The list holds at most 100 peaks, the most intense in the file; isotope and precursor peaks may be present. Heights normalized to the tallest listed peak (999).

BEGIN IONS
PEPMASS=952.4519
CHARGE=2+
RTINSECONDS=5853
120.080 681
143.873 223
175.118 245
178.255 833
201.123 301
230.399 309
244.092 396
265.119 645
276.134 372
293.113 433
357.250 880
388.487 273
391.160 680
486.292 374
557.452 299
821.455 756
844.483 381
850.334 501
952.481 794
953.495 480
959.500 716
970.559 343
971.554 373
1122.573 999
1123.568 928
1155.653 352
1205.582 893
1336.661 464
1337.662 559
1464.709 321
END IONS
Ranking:
- EYFQDVYDLTGSEPIK (prob. 99%)
PTMs: none; Calculated mass: 1902.8887 Da; Share of listed intensity explained: 56%; Neutral mass: 1902.889 Da; Order taken from the database: E1-Y2, D5-V6, L9-S12, P14-K16
Marked peaks:
120.080 → F immonium
244.092 → int(QD)
265.119 → a2
276.134 → int(FQ)
293.113 → b2
357.250 → y3
391.160 → int(FQD)
486.292 → y4
844.483 → y8
959.500 → y9
1122.573 → y10
1123.568 → y10 isotope
1336.661 → y12
1337.662 → y12 isotope
1464.709 → y13

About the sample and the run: Sample conditions: organism: Saccharomyces cerevisiae. Proteins were proteolysed with trypsin. The method of fragmentation was HCD.